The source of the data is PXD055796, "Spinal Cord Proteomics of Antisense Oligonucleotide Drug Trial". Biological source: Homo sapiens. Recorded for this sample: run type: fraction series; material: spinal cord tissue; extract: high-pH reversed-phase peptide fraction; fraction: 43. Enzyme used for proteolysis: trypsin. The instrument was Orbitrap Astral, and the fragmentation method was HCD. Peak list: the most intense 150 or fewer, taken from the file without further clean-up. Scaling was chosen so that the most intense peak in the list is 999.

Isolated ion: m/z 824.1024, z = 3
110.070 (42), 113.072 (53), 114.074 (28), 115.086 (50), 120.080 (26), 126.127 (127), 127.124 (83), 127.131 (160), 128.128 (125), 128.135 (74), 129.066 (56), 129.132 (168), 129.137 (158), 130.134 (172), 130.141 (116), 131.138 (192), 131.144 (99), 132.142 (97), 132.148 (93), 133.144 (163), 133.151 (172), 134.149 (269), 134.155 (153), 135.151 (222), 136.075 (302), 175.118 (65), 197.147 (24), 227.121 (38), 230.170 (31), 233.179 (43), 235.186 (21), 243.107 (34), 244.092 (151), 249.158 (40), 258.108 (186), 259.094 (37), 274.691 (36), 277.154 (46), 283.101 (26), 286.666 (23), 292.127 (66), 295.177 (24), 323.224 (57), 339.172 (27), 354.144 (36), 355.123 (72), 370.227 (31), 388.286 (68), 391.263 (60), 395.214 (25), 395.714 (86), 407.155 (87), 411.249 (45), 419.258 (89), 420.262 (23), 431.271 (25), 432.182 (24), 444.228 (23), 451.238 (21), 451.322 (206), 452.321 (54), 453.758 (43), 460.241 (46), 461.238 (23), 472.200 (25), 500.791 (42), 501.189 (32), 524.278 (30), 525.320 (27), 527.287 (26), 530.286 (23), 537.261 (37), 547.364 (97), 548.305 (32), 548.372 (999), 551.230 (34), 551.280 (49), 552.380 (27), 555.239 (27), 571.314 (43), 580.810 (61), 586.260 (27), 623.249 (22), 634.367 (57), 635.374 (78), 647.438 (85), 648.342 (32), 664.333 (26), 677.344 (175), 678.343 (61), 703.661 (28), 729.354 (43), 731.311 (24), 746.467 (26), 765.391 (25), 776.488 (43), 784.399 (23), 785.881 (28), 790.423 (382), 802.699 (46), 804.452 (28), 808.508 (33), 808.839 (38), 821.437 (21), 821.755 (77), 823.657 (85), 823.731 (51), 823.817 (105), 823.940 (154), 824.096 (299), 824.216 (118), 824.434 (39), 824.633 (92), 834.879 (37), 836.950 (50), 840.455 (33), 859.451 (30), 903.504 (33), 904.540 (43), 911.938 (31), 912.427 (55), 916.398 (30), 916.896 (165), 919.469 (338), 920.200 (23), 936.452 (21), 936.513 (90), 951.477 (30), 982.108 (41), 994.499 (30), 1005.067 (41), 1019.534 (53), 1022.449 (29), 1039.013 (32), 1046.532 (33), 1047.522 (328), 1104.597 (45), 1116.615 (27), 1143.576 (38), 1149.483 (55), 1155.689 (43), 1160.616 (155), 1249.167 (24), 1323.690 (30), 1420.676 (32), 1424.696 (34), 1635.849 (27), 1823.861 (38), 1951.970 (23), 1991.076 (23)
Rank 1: [TMTpro]-NEELEQLYQDQEVPK[TMTpro] (secure, 99%)
Chemical formula: C96[13C]14H174N22[15N]4O37 | Calculated monoisotopic mass: 2469.2884 Da | Precursor mass error: -1.2 ppm | Explained intensity: 59% | Cleavages seen: 13 of 14 | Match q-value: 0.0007 | Precursor neutral mass: 2469.285 Da | Stretches of unproven order: Q9-D10
Fragment annotation:
* 126.127 = tag reporter
* 127.124 = tag reporter
* 127.131 = tag reporter
* 128.128 = tag reporter
* 128.135 = tag reporter
* 129.132 = tag reporter
* 129.137 = tag reporter
* 130.134 = tag reporter
* 130.141 = tag reporter
* 131.138 = tag reporter
* 131.144 = tag reporter
* 132.142 = tag reporter
* 132.148 = tag reporter
* 133.144 = tag reporter
* 133.151 = tag reporter
* 134.149 = tag reporter
* 134.155 = tag reporter
* 135.151 = tag reporter
* 136.075 = Imm-Y
* 244.092 = internal QD
* 249.158 = internal LY-CO
* 258.108 = internal EQ
* 259.094 = internal EE
* 274.691 = y2++
* 277.154 = internal LY
* 292.127 = internal YQ
* 391.263 = a1
* 407.155 = internal YQD
* 419.258 = b1
* 420.262 = b1 isotope
* 451.322 = y1
* 530.286 = b2-H2O
* 548.305 = b2
* 548.372 = y2
* 647.438 = y3
* 677.344 = b3
* 678.343 = b3 isotope
* 776.488 = y4
* 790.423 = b4
* 904.540 = y5
* 919.469 = b5
* 1019.534 = a6
* 1047.522 = b6
* 1143.576 = b7-NH3
* 1160.616 = b7
* 1323.690 = b8
* 1823.861 = b12